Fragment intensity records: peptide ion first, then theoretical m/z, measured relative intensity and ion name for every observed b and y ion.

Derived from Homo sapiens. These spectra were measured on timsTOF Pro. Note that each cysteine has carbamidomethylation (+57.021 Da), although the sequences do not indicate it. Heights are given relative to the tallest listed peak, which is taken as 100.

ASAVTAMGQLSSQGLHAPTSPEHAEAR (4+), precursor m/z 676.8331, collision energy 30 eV
peak 689.329 / 100.0 b8;
peak 446.236 / 98.3 y4;
peak 944.469 / 88.4 y18²⁺;
peak 501.267 / 85.9 b6;
peak 896.422 / 80.2 y8;
peak 583.283 / 69.4 y11²⁺;
peak 844.411 / 62.0 y16²⁺;
peak 997.470 / 52.1 y9;
peak 329.182 / 33.1 b4;
peak 809.390 / 33.1 y7;
peak 1037.009 / 24.8 y20²⁺;
peak 547.765 / 16.5 y10²⁺;
peak 887.927 / 7.4 y17²⁺

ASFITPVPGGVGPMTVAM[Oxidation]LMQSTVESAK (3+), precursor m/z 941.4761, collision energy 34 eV
peak 520.277 / 100.0 b5;
peak 533.293 / 62.9 y5;
peak 434.225 / 61.5 y4;
peak 1005.489 / 59.7 y20²⁺;
peak 656.318 / 49.8 y12²⁺;
peak 218.150 / 48.4 y2;
peak 849.431 / 48.4 y8;
peak 721.373 / 46.1 y7;
peak 620.799 / 43.0 y11²⁺;
peak 1202.600 / 42.5 y24²⁺;
peak 305.182 / 38.5 y3;
peak 419.229 / 35.3 b4;
peak 980.472 / 34.4 y9;
peak 634.341 / 33.5 y6;
peak 1026.562 / 32.1 b11;
peak 716.398 / 28.1 b7;
peak 1152.076 / 26.2 y23²⁺;
peak 617.329 / 11.3 b6;
peak 1240.591 / 4.5 y11;
peak 1511.793 / 4.1 b16

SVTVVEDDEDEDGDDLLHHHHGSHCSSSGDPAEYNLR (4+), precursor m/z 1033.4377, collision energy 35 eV
peak 1635.151 / 100.0 b30²⁺;
peak 288.155 / 89.4 b3;
peak 565.309 / 88.3 y4;
peak 486.292 / 83.0 b5;
peak 648.297 / 61.7 y12²⁺;
peak 862.442 / 46.8 y7

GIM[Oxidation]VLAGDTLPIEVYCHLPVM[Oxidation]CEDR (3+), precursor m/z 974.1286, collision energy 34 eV
peak 417.217 / 100.0 b4;
peak 1023.976 / 52.8 y16²⁺;
peak 601.338 / 52.3 b6;
peak 773.386 / 48.9 b8;
peak 586.763 / 42.0 y9²⁺;
peak 318.148 / 40.9 b3;
peak 1132.013 / 39.8 y18²⁺;
peak 658.359 / 36.4 b7;
peak 1160.524 / 36.4 y19²⁺;
peak 1252.585 / 35.2 y21²⁺;
peak 530.301 / 33.5 b5;
peak 922.376 / 25.0 y7;
peak 1172.519 / 23.9 y9;
peak 1196.042 / 23.9 y20²⁺

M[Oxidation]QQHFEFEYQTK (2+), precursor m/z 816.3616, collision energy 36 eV
peak 817.330 / 100.0 b6;
peak 1093.441 / 58.2 b8;
peak 1384.563 / 52.7 b10;
peak 404.160 / 51.2 b3;
peak 815.393 / 48.8 y6;
peak 688.287 / 41.9 b5;
peak 944.436 / 40.3 y7;
peak 539.282 / 34.1 y4;
peak 1091.504 / 34.1 y8

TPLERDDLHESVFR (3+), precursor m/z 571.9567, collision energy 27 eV
peak 637.318 / 100.0 y10²⁺;
peak 758.381 / 77.9 y12²⁺;
peak 387.698 / 64.4 y6²⁺;
peak 712.362 / 63.5 b6;
peak 806.908 / 63.5 y13²⁺;
peak 414.198 / 62.5 b7²⁺;
peak 444.240 / 58.6 y7²⁺;
peak 508.288 / 46.6 y4;
peak 701.839 / 42.8 y11²⁺;
peak 637.330 / 41.8 y5;
peak 827.389 / 35.1 b7;
peak 774.389 / 31.7 y6;
peak 421.256 / 26.0 y3;
peak 940.473 / 22.1 b8;
peak 539.270 / 15.9 b9²⁺